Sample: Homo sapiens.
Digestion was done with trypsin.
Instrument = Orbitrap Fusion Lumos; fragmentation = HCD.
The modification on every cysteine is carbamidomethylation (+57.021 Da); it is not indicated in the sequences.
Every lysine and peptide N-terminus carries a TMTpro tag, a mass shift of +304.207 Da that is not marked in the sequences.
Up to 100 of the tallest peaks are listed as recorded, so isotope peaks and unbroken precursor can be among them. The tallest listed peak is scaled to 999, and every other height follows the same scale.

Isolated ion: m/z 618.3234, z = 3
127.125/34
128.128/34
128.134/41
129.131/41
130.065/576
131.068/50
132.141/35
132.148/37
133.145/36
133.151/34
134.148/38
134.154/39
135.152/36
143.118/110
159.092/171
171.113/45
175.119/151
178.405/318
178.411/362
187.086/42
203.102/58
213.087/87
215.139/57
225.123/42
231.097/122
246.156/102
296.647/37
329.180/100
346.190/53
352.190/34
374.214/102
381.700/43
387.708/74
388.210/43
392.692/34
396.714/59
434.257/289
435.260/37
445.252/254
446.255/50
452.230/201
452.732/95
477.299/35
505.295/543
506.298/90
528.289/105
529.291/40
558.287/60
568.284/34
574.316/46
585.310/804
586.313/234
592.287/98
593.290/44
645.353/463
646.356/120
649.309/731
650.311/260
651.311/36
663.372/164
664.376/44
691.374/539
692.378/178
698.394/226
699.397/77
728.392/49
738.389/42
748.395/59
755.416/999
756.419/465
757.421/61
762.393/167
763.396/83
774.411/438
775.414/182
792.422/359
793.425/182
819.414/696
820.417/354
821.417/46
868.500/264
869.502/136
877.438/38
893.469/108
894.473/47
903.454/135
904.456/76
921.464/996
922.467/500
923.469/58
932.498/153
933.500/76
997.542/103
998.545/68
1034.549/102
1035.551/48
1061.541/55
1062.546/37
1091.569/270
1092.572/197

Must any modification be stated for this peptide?
The answer is yes: oxidation on M10.

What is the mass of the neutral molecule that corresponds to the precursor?
1851.948 Da [(m/z − 1.00728) × 3].

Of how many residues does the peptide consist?
Peptide length = 14 residues.

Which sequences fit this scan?
EAWTELGLGM[+15.9949]AQAR (0.99)

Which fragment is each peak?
{"175.12": "y1", "246.16": "y2", "374.21": "y3", "445.25": "y4", "592.29": "y5", "296.65": "y5^2", "649.31": "y6", "762.39": "y7", "381.70": "y7^2", "819.41": "y8", "932.50": "y9", "1061.54": "y10", "434.26": "b1", "505.30": "b2", "691.37": "b3", "792.42": "b4", "921.46": "b5", "1034.55": "b6", "1091.57": "b7", "528.29": "y5-64", "585.31": "y6-64", "698.39": "y7-64", "755.42": "y8-64", "868.50": "y9-64", "997.54": "y10-64", "774.41": "b4-18", "903.45": "b5-18", "477.30": "a2", "893.47": "a5", "143.12": "internal LG-28", "171.11": "internal LG", "203.10": "internal TE-28", "213.09": "internal TE-18", "231.10": "internal TE", "159.09": "W immonium", "127.13": "reporter ion", "128.13": "reporter ion", "128.13": "reporter ion", "129.13": "reporter ion", "132.14": "reporter ion", "132.15": "reporter ion", "133.15": "reporter ion", "133.15": "reporter ion", "134.15": "reporter ion", "134.15": "reporter ion", "135.15": "reporter ion", "435.26": "b1 iso1", "446.26": "y4 iso1", "506.30": "b2 iso1", "529.29": "y5-64 iso1", "586.31": "y6-64 iso1", "593.29": "y5 iso1", "650.31": "y6 iso1", "651.31": "y6 iso2", "692.38": "b3 iso1", "699.40": "y7-64 iso1", "756.42": "y8-64 iso1", "757.42": "y8-64 iso2", "763.40": "y7 iso1", "775.41": "b4-18 iso1", "793.43": "b4 iso1", "820.42": "y8 iso1", "821.42": "y8 iso2", "869.50": "y9-64 iso1", "894.47": "a5 iso1", "904.46": "b5-18 iso1", "922.47": "b5 iso1", "923.47": "b5 iso2", "933.50": "y9 iso1", "998.55": "y10-64 iso1", "1035.55": "b6 iso1", "1062.55": "y10 iso1", "1092.57": "b7 iso1"}

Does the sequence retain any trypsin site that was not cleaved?
Missed cleavages: none.

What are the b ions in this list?
b1, b2, b3, b4, b5, b6 and b7.